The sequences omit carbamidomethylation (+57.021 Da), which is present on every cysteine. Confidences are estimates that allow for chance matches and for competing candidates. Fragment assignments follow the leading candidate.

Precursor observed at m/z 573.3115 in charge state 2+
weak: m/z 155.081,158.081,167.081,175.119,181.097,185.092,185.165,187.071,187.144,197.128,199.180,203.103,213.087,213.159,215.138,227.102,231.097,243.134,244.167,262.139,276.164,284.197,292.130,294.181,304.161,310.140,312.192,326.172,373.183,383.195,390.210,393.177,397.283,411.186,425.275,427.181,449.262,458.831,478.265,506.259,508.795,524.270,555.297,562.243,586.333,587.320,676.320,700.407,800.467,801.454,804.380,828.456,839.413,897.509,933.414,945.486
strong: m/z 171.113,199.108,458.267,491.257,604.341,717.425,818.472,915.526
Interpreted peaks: 175.119 is y1 +R | 276.164 is y2 +T | 390.210 is y3 +N | 491.257 is y4 +T | 604.341 is y5 +L | 717.425 is y6 +L | 818.472 is y7 +T | 915.526 is y8 +P | 458.267 is y8++ | 508.795 is y9++ +T | 231.097 is b2 +ET | 373.183 is y3-NH3 | 586.333 is y5-H2O | 587.320 is y5-NH3 | 800.467 is y7-H2O | 897.509 is y8-H2O | 449.262 is y8-H2O++ | 213.087 is b2-H2O | 310.140 is b3-H2O | 411.186 is b4-H2O | 524.270 is b5-H2O | 203.103 is a2 | 171.113 is int. TP-CO | 181.097 is int. TP-H2O | 187.144 is int. TL-CO | 197.128 is int. TL-H2O | 199.108 is int. TP | 215.138 is int. TL | 294.181 is int. PTL-H2O | 312.192 is int. PTL | 425.275 is int. PTLL
Ranking:
- ETPTLLTNTR - 0.99
PTMs: none
Calculated mass: 1144.6088 Da
Matched intensity: 83%
Bonds covered: 9 of 9
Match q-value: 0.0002
Protein: Uncharacterized protein aq_545 (aq_545, O66822)
Residues: 43-52
Measured neutral mass: 1144.608 Da
Termini: one end was not made by the enzyme
Order taken from the database: none

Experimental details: The sample was prepared from Aquifex aeolicus. Recorded for this sample: strain: VF5; material: cells; medium: SME mineral medium with thiosulfate under H2/CO2; time: late exponential phase; extract: total protein extract (5% SDS), S-Trap digestion. Proteins were proteolysed with trypsin. The mass spectrometer used was Q Exactive, with HCD as the fragmentation method.